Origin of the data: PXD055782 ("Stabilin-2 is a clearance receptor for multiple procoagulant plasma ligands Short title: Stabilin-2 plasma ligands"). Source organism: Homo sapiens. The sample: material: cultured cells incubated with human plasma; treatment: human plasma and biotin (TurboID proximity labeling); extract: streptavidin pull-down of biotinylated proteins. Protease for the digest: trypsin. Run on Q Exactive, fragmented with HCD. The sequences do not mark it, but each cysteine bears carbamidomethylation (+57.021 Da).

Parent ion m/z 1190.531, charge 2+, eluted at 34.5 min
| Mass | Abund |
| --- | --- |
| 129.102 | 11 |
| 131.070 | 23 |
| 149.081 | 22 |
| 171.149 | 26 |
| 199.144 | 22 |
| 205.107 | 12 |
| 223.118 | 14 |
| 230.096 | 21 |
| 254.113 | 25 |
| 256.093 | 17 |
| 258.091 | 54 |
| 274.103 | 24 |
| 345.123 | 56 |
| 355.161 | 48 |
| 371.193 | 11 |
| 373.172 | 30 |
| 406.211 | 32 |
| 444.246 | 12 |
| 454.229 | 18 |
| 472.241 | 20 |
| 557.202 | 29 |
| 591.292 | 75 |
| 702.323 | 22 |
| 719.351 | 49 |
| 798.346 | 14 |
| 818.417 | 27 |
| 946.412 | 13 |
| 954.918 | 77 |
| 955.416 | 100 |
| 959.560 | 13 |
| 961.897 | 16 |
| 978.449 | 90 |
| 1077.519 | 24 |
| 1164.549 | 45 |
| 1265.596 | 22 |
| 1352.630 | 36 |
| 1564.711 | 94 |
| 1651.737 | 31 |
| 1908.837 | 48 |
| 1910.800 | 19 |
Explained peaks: [(406.211, "y3 +CVK"), (591.292, "y5 +GQ"), (719.351, "y6 +Q"), (818.417, "y7 +V"), (978.449, "y8 +C"), (1077.519, "y9 +V"), (1164.549, "y10 +S"), (1265.596, "y11 +T"), (1352.630, "y12 +S"), (1564.711, "y14 +PD"), (1651.737, "y15 +S"), (1908.837, "y17 +PC"), (954.918, "y17^2+"), (199.144, "b2 +VV"), (371.193, "b4 +DG"), (472.241, "b5 +T"), (129.102, "y1-H2O"), (702.323, "y6-NH3"), (946.412, "y17-NH3^2+"), (454.229, "b5-H2O"), (798.346, "b8-H2O"), (171.149, "a2"), (444.246, "a5"), (230.096, "int(PC-CO)"), (256.093, "int(DGT-H2O)"), (258.091, "int(PC)"), (274.103, "int(DGT)"), (345.123, "int(PCS)"), (373.172, "int(VDGT)"), (557.202, "int(PCSPD)"), (955.416, "y17^2+ iso1")]
Candidate peptides:
1) VVDGTPCSPDSTSVCVQGQCVK (confidence 0.99)
PTMs: only the fixed ones | Calculated mass: 2379.0505 Da | Explained intensity: 86% | From protein: A disintegrin and metalloproteinase with thrombospondin motifs 1 (ADAMTS1, Q9UHI8) | Measured neutral mass: 2379.047 Da | Stretches of unproven order: D3-G4, P6-C7, P9-D10, G18-Q19, C20-K22